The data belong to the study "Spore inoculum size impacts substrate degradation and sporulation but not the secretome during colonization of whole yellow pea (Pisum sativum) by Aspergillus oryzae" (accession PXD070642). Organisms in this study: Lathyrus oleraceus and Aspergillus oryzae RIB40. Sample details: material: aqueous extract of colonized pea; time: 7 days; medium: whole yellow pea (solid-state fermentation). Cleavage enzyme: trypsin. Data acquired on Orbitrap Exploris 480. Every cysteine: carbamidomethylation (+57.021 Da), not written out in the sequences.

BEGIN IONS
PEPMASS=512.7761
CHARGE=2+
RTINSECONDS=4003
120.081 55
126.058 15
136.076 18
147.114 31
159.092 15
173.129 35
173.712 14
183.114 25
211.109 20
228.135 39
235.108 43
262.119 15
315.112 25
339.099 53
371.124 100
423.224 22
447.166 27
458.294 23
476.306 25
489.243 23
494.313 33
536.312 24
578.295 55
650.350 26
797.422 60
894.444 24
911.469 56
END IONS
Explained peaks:
147.114: y1
423.224: y3
536.312: y4
650.350: y5
797.422: y6
911.469: y7
228.135: b2
489.243: b4
894.444: y7-NH3
211.109: b2-NH3
262.119: internal NF
120.081: imm. F
Peptide: INFNLFEK (0.99)
Mods: none; Elemental formula: C49H73N11O13; Calculated mass: 1023.5389 Da; Mass error: -1.3 ppm; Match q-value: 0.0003; From protein: Peptidyl-prolyl cis-trans isomerase (AO090003001047, Q2UJW4); Residues: 20-27; Protein's organism: Aspergillus oryzae; Neutral mass: 1023.538 Da; Order not fixed by the main ion series: F6-E7